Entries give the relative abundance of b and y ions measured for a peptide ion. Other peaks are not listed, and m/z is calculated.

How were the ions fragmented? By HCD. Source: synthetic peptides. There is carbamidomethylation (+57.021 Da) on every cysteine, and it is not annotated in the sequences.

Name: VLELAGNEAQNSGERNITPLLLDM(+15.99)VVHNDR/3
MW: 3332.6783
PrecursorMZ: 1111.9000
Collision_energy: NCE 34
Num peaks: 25
175.119 51 y1
213.160 100 b2
271.128 5 y4 2+
342.202 95 b3
404.189 12 y3
455.286 16 b4
541.248 30 y4
557.769 8 y9 2+
640.316 20 y5
739.385 10 y6
886.420 24 y7
898.450 6 b17 2+
1001.447 20 y8
1098.066 5 y19 2+
1114.531 23 y9
1219.116 8 y21 2+
1224.640 34 b23 2+
1227.615 9 y10
1254.635 10 y22 2+
1319.156 9 y23 2+
1347.692 10 b25 2+
1404.688 18 y25 2+
1437.752 13 y12
1440.207 12 y26 2+
1465.756 19 b27 2+

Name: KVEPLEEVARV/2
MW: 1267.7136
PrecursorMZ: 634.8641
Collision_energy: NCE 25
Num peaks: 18
118.086 2 y1
228.171 16 b2
274.187 3 y2
345.224 4 y3
357.213 43 b3
444.293 9 y4
456.761 16 y8 2+
521.282 9 y9 2+
567.350 2 b5
573.336 10 y5
576.325 10 b10 2+
696.393 4 b6
702.378 7 y6
815.462 4 y7
825.435 5 b7
912.515 100 y8
1041.557 55 y9
1140.626 28 y10

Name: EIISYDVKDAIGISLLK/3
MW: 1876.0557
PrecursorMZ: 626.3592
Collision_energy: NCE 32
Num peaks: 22
147.113 11 y1
243.134 22 b2
260.197 13 y2
356.218 1 b3
373.281 4 y3
460.313 17 y4
529.334 13 y10 2+
573.397 5 y5
578.869 19 y11 2+
630.419 48 y6
636.382 18 y12 2+
717.914 27 y13 2+
743.503 14 y7
761.430 100 y14 2+
814.540 12 y8
817.972 60 y15 2+
929.567 27 y9
1057.662 18 y10
1063.531 1 b9
1134.568 1 b10
1156.730 4 y11
1271.757 3 y12

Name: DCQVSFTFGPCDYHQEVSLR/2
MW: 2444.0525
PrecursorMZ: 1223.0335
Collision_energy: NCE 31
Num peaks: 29
175.119 28 y1
276.065 50 b2
288.203 7 y2
375.235 42 y3
404.123 100 b3
474.303 26 y4
503.192 48 b4
590.224 13 b5
603.346 19 y5
702.322 12 y11 2+
730.833 20 y12 2+
737.292 7 b6
804.367 13 y13 2+
838.340 10 b7
854.891 17 y14 2+
868.464 28 y7
928.425 4 y15 2+
971.941 13 y16 2+
985.408 4 b8
1021.475 7 y17 2+
1031.527 50 y8
1146.554 12 y9
1165.520 5 y19 2+
1403.637 49 y11
1460.659 89 y12
1607.727 43 y13
1708.775 35 y14
1855.843 12 y15
1942.875 17 y16

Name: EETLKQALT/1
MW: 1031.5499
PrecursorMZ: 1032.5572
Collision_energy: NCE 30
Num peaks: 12
233.150 4 y2
259.092 23 b2
360.140 100 b3
432.245 5 y4
473.224 32 b4
560.340 53 y5
601.319 17 b5
673.424 10 y6
729.378 85 b6
774.472 9 y7
800.415 85 b7
913.499 52 b8

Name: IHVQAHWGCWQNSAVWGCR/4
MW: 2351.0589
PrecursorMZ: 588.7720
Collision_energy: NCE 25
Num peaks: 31
175.119 3 y1
251.150 11 b2
289.629 13 y4 2+
335.150 2 y2
339.163 9 y5 2+
343.690 1 b6 2+
350.219 4 b3
374.682 1 y6 2+
392.171 38 y3
425.866 6 b10 3+
468.552 6 b11 3+
478.277 1 b4
506.567 5 b12 3+
535.577 33 b13 3+
545.256 10 b9 2+
549.314 2 b5
559.256 1 b14 3+
578.250 100 y4
592.279 2 b15 3+
638.296 12 b10 2+
677.319 51 y5
686.373 4 b6
702.325 25 b11 2+
748.356 24 y6
759.346 18 b12 2+
802.862 17 b13 2+
835.388 10 y7
838.381 31 b14 2+
887.915 13 b15 2+
949.431 8 y8
1089.505 2 b9

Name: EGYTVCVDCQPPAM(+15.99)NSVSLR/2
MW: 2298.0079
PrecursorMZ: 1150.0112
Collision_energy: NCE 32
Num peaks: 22
175.119 9 y1
288.203 3 y2
350.135 5 b3
375.235 21 y3
451.182 7 b4
474.303 5 y4
544.282 9 y10 2+
550.251 5 b5
561.336 6 y5
675.378 10 y6
710.281 3 b6
809.350 4 b7
822.414 4 y7
875.389 3 y15 2+
924.377 3 b8
990.504 15 y9
1087.556 100 y10
1215.615 5 y11
1375.646 9 y12
1490.673 13 y13
1589.741 5 y14
1749.772 9 y15

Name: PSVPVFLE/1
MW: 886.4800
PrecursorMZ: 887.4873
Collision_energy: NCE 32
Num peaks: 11
148.060 3 y1
185.092 15 b2
284.160 28 b3
381.213 24 b4
408.213 29 y3
480.282 16 b5
507.281 2 y4
604.334 100 y5
627.350 12 b6
703.403 8 y6
740.434 5 b7

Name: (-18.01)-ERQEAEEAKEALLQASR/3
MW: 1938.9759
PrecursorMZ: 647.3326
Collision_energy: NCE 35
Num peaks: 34
175.119 12 y1
262.151 7 y2
263.124 1 b4 2+
268.140 9 b2
287.669 2 y5 2+
298.643 1 b5 2+
333.188 17 y3
363.164 2 b6 2+
396.199 3 b3
427.686 2 b7 2+
461.247 42 y4
508.298 13 y9 2+
525.242 16 b4
527.252 1 b9 2+
543.817 8 y10 2+
574.331 79 y5
591.773 50 b10 2+
596.279 21 b5
608.338 2 y11 2+
627.291 26 b11 2+
683.833 5 b12 2+
687.415 57 y6
708.378 2 y13 2+
725.321 46 b6
758.452 93 y7
772.899 1 y14 2+
854.364 89 b7
887.495 100 y8
925.401 71 b8
1015.589 15 y9
1053.496 14 b9
1086.627 5 y10
1182.539 2 b10
1253.576 1 b11

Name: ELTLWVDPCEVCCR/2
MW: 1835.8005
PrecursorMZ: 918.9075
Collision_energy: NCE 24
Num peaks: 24
175.119 2 y1
243.134 6 b2
335.150 2 y2
344.182 24 b3
457.266 17 b4
490.691 4 y7 2+
495.180 15 y3
594.249 7 y4
643.345 22 b5
690.778 16 y10 2+
723.291 3 y5
742.413 17 b6
747.320 6 y11 2+
797.844 4 y12 2+
857.440 11 b7
883.322 3 y6
980.375 100 y7
1095.402 100 y8
1194.470 80 y9
1243.566 1 b10
1342.635 2 b11
1380.549 56 y10
1493.633 6 y11
1594.681 2 y12

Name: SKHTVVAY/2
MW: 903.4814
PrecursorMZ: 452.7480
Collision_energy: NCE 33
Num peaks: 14
182.081 100 y1
216.134 5 b2
253.118 37 y2
277.158 4 b5 2+
326.692 3 b6 2+
352.187 1 y3
353.193 3 b3
362.211 5 b7 2+
451.255 2 y4
454.241 8 b4
552.303 3 y5
553.309 19 b5
652.378 11 b6
723.415 9 b7